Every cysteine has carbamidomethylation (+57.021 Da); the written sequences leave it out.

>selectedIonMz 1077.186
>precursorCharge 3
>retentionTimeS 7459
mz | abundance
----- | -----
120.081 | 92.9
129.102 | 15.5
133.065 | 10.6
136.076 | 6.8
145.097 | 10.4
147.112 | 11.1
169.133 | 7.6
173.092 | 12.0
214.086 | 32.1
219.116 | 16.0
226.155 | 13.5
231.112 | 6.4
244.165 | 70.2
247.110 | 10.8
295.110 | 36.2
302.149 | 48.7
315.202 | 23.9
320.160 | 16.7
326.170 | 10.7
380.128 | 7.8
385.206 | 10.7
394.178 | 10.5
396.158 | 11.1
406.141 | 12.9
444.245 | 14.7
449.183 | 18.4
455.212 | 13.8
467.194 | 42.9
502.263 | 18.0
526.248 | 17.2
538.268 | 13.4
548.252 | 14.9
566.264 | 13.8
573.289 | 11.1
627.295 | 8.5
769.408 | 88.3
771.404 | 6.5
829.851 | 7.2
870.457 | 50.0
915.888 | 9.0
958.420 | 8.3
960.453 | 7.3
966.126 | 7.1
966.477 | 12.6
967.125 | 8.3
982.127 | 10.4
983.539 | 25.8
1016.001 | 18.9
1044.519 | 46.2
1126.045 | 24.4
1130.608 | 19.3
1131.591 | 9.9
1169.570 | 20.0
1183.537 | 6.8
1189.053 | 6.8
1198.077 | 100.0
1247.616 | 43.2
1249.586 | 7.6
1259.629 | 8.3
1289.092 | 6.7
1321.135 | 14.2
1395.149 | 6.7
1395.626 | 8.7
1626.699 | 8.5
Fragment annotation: 147.11: y1 +K | 244.17: y2 +P | 315.20: y3 +A | 444.25: y4 +E | 573.29: y5 +E | 769.41: y7 +PV | 385.21: y7(2+) | 870.46: y8 +T | 983.54: y9 +L | 1130.61: y10 +F | 1016.00: y17(2+) | 1044.52: y18(2+) +G | 1126.05: y19(2+) +Y | 1169.57: y20(2+) +S | 1198.08: y21(2+) +G | 1247.62: y22(2+) +V | 129.10: y1-18 | 226.16: y2-18 | 1189.05: y21-18(2+) | 145.10: internal AT-28 | 173.09: internal AT | 302.15: internal ATF-18 | 320.16: internal ATF | 326.17: internal PVE | 455.21: internal PVEE | 526.25: internal PVEEA | 120.08: imm F | 136.08: imm Y
Peptide: (+42.01)-DKATFMVGSYGPRPEEYEFLTPVEEAPK (65%) / DK(+42.01)ATFMVGSYGPRPEEYEFLTPVEEAPK (30%)
Too few site-determining ions to place the modification firmly.
Organism: Homo sapiens
Observed mass: 3228.536 Da

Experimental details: The sample was obtained from Homo sapiens. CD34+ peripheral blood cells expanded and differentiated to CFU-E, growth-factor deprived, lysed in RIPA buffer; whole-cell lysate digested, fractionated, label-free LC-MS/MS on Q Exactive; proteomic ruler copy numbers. Sample conditions: strain: primary erythroid progenitor (CFU-E) cells; material: whole cell lysate; clinical group: healthy donor; treatment: unstimulated, growth factor deprived; method: label-free LC-MS/MS, Q Exactive. Peptide fragmentation: HCD.